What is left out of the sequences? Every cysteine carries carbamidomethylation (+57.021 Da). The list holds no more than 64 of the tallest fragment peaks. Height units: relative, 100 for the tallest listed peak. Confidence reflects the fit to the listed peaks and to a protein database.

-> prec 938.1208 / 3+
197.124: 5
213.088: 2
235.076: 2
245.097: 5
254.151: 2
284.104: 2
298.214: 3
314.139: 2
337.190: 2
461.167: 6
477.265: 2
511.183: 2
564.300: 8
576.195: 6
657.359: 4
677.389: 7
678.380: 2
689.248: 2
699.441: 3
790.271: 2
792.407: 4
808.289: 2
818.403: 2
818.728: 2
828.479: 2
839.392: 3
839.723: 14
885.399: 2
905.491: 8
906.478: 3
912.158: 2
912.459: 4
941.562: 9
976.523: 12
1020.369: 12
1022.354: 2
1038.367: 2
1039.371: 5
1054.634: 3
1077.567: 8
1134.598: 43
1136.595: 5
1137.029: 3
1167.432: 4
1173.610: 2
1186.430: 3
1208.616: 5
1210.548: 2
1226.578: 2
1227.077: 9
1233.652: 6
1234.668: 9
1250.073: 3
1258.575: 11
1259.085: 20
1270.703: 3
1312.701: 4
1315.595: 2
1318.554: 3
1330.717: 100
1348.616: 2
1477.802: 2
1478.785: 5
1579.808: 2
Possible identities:
1. ALLPMSEDM(ox)TETFPVGTALDLSSKDK	moderate
2. ALLPM(ox)SEDMTETFPVGTALDLSSKDK	very weak
Positional isomers that this scan does not fully resolve.
Source protein: Nucleoporin Nup159/Nup146 N-terminal domain-containing protein (SMACR_04904, A0A8S8ZPS7); Position in protein: 370-395; Organism: Sordaria macrospora; Observed mass: 2811.341 Da
Fragment annotation (best match): y13 at 1330.717, y11 at 1134.598, y9 at 976.523, y8 at 905.491, y10 at 1077.567, y5 at 564.300, y6 at 677.389, y12 at 1233.652, y13-H2O at 1312.701, y7 at 792.407, y13-NH3++ at 657.359, b8-H2O at 839.392, b3 at 298.214, y14 at 1477.802, y4 at 477.265, int. PVG at 254.151

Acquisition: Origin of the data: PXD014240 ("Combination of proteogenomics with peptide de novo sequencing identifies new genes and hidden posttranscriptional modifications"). Material from Sordaria macrospora was analysed. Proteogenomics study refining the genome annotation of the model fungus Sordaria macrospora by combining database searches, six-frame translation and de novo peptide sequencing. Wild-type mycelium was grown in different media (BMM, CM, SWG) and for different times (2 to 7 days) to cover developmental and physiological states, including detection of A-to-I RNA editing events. Sample conditions: strain: R19027 (wild type); genotype: wild type; genome: PRJNA391581; material: mycelium; time: 7 days; medium: BMM liquid medium; method: trypsin digestion, pH 8. Proteins were subjected to digestion with trypsin.